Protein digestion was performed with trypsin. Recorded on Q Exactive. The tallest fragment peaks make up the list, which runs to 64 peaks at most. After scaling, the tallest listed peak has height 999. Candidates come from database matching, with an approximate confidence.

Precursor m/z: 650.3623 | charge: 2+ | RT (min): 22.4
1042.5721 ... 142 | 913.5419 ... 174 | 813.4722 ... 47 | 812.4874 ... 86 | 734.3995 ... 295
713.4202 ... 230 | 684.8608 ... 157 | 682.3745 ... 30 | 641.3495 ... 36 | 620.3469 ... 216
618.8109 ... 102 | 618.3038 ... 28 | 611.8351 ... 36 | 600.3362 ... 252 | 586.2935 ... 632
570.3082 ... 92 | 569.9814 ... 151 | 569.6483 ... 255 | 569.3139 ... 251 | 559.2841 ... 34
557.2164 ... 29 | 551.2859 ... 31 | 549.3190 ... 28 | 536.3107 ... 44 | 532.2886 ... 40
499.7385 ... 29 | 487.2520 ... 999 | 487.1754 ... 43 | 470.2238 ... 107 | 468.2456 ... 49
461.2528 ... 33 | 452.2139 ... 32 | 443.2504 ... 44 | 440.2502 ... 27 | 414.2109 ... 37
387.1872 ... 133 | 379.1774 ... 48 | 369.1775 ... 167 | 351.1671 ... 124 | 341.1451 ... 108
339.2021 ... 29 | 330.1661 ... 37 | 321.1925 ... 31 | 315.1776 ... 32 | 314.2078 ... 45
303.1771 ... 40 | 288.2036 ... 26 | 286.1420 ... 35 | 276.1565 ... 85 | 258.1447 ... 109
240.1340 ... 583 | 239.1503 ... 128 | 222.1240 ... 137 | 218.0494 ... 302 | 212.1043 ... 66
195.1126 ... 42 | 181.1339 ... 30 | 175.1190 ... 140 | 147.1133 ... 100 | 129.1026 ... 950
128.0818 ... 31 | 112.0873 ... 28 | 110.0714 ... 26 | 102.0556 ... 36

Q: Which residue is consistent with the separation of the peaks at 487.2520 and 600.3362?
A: The peaks are 113.0842 apart, matching leucine or isoleucine (L/I) with residue mass 113.0841.

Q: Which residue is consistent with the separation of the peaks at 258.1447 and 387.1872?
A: Between the peaks lies a gap of 129.0425, matching glutamate (E), for which the residue mass is 129.0426.

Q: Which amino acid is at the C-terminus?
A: That is lysine (K).

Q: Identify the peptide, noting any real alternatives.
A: EKETVIIPNEK
Confidence: almost certain, 99%

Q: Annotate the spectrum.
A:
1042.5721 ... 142 [y9+] | 913.5419 ... 174 [y8+] | 813.4722 ... 47 [b7+] | 812.4874 ... 86 [y7+] | 734.3995 ... 295 [unassigned]
713.4202 ... 230 [y6+] | 684.8608 ... 157 [unassigned] | 682.3745 ... 30 [b6-H2O+] | 641.3495 ... 36 [precursor-H2O++] | 620.3469 ... 216 [unassigned]
618.8109 ... 102 [unassigned] | 618.3038 ... 28 [unassigned] | 611.8351 ... 36 [unassigned] | 600.3362 ... 252 [y5+] | 586.2935 ... 632 [unassigned]
570.3082 ... 92 [unassigned] | 569.9814 ... 151 [unassigned] | 569.6483 ... 255 [unassigned] | 569.3139 ... 251 [unassigned] | 559.2841 ... 34 [unassigned]
557.2164 ... 29 [unassigned] | 551.2859 ... 31 [unassigned] | 549.3190 ... 28 [unassigned] | 536.3107 ... 44 [unassigned] | 532.2886 ... 40 [unassigned]
499.7385 ... 29 [unassigned] | 487.2520 ... 999 [y4+] | 487.1754 ... 43 [unassigned] | 470.2238 ... 107 [b4-H2O+] | 468.2456 ... 49 [unassigned]
461.2528 ... 33 [unassigned] | 452.2139 ... 32 [unassigned] | 443.2504 ... 44 [internal ETVI] | 440.2502 ... 27 [unassigned] | 414.2109 ... 37 [unassigned]
387.1872 ... 133 [b3+] | 379.1774 ... 48 [unassigned] | 369.1775 ... 167 [b3-H2O+] | 351.1671 ... 124 [unassigned] | 341.1451 ... 108 [internal PNE]
339.2021 ... 29 [unassigned] | 330.1661 ... 37 [internal ETV] | 321.1925 ... 31 [unassigned] | 315.1776 ... 32 [unassigned] | 314.2078 ... 45 [internal TVI]
303.1771 ... 40 [unassigned] | 288.2036 ... 26 [unassigned] | 286.1420 ... 35 [unassigned] | 276.1565 ... 85 [y2+] | 258.1447 ... 109 [b2+]
240.1340 ... 583 [b2-H2O+] | 239.1503 ... 128 [unassigned] | 222.1240 ... 137 [unassigned] | 218.0494 ... 302 [unassigned] | 212.1043 ... 66 [unassigned]
195.1126 ... 42 [unassigned] | 181.1339 ... 30 [unassigned] | 175.1190 ... 140 [unassigned] | 147.1133 ... 100 [y1+] | 129.1026 ... 950 [y1-H2O+]
128.0818 ... 31 [unassigned] | 112.0873 ... 28 [unassigned] | 110.0714 ... 26 [unassigned] | 102.0556 ... 36 [a1+]

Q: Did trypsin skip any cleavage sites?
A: 1, C-terminal to K2.

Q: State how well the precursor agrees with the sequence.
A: From the calculated m/z, 650.3614, an error of +1.4 ppm follows.

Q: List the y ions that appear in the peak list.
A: y1, y2, y4, y5, y6, y7, y8 and y9.

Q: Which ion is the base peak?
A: The peak at m/z 487.2520 is assigned to y4+, which represents the last 4 residues (PNEK), charge 1+.